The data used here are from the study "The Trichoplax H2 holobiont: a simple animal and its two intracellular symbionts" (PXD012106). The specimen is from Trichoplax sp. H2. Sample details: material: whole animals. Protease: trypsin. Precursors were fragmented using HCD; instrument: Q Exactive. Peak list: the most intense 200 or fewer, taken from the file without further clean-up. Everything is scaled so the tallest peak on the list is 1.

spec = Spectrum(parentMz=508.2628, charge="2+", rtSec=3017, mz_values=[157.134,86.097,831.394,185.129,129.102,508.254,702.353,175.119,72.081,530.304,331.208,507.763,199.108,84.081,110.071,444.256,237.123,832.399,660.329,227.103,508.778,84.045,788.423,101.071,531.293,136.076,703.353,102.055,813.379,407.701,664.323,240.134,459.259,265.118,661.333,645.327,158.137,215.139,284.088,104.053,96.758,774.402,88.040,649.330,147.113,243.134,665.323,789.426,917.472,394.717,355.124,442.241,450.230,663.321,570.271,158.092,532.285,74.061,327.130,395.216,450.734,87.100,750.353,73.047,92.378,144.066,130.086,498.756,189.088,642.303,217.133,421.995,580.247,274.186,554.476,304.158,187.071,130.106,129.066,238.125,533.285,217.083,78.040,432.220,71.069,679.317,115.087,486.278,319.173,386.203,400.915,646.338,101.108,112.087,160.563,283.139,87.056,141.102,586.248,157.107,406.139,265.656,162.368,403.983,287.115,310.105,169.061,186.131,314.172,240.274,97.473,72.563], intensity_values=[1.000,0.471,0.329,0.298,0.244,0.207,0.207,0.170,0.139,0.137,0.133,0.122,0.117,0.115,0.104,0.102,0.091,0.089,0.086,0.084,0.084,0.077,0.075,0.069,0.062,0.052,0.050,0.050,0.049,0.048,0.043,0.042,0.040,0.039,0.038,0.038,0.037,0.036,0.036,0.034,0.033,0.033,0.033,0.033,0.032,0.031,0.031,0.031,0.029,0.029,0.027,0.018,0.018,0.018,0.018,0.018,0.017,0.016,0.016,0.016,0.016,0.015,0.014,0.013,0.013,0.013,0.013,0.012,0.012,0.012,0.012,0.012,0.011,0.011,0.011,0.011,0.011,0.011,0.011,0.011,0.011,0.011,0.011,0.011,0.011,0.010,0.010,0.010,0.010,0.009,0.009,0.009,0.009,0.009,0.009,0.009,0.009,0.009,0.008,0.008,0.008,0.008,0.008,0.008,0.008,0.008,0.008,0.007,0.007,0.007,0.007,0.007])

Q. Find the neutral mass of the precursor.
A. By the relation M = (m/z − 1.00728) × 2, M is 1014.511 Da.

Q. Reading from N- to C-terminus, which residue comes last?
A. The residue is arginine (R).

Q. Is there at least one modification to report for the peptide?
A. No.

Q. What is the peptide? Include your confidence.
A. AIEGDAQGVR (confident, 99%)

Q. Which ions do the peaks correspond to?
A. 175.119 -> y1 | 274.186 -> y2 | 331.208 -> y3 | 530.304 -> y5 | 265.656 -> y5++ | 645.327 -> y6 | 702.353 -> y7 | 831.394 -> y8 | 185.129 -> b2 | 314.172 -> b3 | 157.107 -> y1-H2O | 158.092 -> y1-NH3 | 442.241 -> y4-NH3 | 813.379 -> y8-H2O | 157.134 -> a2 | 169.061 -> EG-H2O internal | 187.071 -> EG internal | 215.139 -> IE-CO internal | 243.134 -> IE internal | 72.081 -> Imm-V | 84.045 -> Imm-E-H2O | 86.097 -> Imm-L/I | 88.040 -> Imm-D | 101.071 -> Imm-Q | 102.055 -> Imm-E | 112.087 -> Imm-R-NH3 | 87.100 -> Imm-L/I isotope | 158.137 -> a2 isotope | 186.131 -> b2 isotope | 703.353 -> y7 isotope | 832.399 -> y8 isotope

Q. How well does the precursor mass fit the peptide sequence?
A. m/z calculated: 508.2620. Resulting error: +1.6 ppm.